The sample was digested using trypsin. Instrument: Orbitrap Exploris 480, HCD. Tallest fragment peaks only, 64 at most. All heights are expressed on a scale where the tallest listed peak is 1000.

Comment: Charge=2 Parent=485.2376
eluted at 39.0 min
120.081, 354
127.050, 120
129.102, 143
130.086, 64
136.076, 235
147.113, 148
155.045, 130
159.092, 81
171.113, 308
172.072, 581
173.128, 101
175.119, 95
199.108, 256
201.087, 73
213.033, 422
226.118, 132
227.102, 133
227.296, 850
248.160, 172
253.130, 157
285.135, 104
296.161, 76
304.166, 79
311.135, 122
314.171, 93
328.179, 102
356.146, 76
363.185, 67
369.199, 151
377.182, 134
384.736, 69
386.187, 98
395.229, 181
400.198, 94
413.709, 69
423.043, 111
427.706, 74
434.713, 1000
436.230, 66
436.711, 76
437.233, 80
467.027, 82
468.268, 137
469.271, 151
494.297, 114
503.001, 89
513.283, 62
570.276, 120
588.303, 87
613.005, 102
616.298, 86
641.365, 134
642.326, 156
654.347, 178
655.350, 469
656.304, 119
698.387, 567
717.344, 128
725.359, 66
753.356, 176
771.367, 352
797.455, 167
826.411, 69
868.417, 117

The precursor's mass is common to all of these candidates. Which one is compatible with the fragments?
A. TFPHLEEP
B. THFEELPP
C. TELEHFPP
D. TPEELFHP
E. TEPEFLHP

Option D. Looking at matched b and y ions, we get 5 for A, 4 for B, 3 for C, 12 for D and 7 for E.

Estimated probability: 0.99
Fragment ions:
- 434.713: y7^2+
- 120.081: F immonium
- 771.367: y6
- 171.113: a2
- 199.108: b2
- 753.356: y6-18
- 253.130: y2
- 642.326: y5
- 377.182: y6-18^2+
- 717.344: b6
- 570.276: b5
- 868.417: y7
- 386.187: y6^2+
- 400.198: y3
- 616.298: int. PEELF
- 356.146: int. PEE
- 427.706: b7^2+
- 513.283: y4